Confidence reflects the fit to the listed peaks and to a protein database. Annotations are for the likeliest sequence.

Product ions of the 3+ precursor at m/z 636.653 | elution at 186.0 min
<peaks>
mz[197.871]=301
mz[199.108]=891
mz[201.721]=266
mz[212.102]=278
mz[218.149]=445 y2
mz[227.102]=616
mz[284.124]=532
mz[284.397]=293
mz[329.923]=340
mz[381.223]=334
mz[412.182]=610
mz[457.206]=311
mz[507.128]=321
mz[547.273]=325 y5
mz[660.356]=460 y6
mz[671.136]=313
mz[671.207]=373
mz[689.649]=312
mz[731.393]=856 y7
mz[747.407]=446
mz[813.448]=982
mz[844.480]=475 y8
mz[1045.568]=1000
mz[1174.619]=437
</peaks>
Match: ETLNAFADAMIAIAEEAK
Match probability: 0.90
Calculated mass: 1906.9346 Da | Explained intensity: 22% | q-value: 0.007 | Protein's organism: Chlorobaculum tepidum | Order not fixed by the main ion series: E1-M10, A14-E16, A17-K18

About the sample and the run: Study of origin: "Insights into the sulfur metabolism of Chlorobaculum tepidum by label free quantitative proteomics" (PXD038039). The biological material was derived from Chlorobaculum tepidum TLS. The sample: material: whole cell lysate; time: 40 hours post incubation. The protease used was trypsin. The spectra were recorded with HCD fragmentation.